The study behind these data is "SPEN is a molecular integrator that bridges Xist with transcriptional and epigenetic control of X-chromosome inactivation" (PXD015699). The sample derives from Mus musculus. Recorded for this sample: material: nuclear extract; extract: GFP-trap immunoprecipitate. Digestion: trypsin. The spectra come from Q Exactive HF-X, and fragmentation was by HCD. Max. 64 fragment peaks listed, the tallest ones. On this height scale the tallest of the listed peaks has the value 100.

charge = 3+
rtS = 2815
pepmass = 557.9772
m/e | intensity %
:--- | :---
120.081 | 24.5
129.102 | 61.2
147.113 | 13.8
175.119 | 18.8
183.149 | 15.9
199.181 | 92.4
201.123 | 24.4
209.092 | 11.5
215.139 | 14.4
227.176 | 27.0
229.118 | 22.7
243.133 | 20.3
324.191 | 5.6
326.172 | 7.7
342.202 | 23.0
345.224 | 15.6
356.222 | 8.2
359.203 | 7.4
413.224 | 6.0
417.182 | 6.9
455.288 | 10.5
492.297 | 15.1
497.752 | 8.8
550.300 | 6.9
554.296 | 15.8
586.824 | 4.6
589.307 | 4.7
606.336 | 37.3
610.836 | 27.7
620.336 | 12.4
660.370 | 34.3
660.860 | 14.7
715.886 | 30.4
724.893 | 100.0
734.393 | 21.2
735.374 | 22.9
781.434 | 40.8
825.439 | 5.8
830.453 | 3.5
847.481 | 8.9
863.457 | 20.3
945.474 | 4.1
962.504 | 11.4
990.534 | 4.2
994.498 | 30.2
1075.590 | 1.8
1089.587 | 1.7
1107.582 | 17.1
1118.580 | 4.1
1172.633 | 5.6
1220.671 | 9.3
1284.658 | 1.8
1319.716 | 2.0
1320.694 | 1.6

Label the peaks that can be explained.
175.119 y1; 345.224 y3; 492.297 y4; 606.336 y5; 734.393 y6; 847.481 y7; 962.504 y8; 1075.590 y9; 1172.633 y10; 586.824 y10²⁺; 825.439 b7; 413.224 b7²⁺; 589.307 y5-NH3; 830.453 y7-NH3; 945.474 y8-NH3; 120.081 immonium F

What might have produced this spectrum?
NKEKPIDLQNFGLR (0.95)

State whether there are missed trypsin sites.
Yes, 1: after K2.

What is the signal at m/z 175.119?
m/z 175.119 is y1: the last residue (R), charge 1+.

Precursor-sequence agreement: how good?
Against the calculated m/z of 557.9774, the error is -0.4 ppm.

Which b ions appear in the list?
b7.